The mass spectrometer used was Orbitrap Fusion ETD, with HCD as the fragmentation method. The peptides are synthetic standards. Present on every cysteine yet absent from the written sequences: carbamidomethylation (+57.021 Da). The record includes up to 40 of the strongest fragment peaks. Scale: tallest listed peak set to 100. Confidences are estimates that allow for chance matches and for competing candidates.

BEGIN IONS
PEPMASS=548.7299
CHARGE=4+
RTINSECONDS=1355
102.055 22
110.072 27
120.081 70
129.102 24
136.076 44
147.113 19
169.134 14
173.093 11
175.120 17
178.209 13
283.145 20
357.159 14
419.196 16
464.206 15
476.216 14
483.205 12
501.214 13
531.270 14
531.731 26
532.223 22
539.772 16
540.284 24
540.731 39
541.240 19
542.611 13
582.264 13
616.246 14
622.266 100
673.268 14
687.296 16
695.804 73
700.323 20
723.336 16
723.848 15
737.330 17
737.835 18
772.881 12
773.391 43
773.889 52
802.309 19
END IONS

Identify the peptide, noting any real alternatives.
PVCGSDGEFYENHCEVHR
Match confidence: almost certain, 99%
Alternative assignments: none in contention

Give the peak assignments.
m/z 102.06: immonium E
m/z 110.07: immonium H
m/z 120.08: immonium F
m/z 136.08: immonium Y
m/z 169.13: a2+
m/z 175.12: y1+
m/z 357.16: b3+
m/z 419.20: y6++
m/z 464.21: y10+++
m/z 476.22: y7++
m/z 483.21: b5-H2O+
m/z 501.21: b5+
m/z 531.73: y8-H2O++
m/z 532.22: y8-NH3++
m/z 540.28: y4+
m/z 540.73: y8++
m/z 541.24: y8++ 13C
m/z 616.25: b6+
m/z 622.27: y9++
m/z 673.27: b7+
m/z 687.30: y10-NH3++
m/z 695.80: y10++
m/z 700.32: y5+
m/z 802.31: b8+

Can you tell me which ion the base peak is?
m/z 622.266, ion y9++, the last 9 residues (YENHCEVHR), charge 2+.

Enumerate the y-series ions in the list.
y1, y4, y5, y6, y7, y8, y9 and y10.

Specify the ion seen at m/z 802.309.
Identity of m/z 802.309: b8+ - the first 8 residues (PVCGSDGE), charge 1+.

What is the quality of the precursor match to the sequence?
Theoretical m/z 548.7285; mass error +2.6 ppm.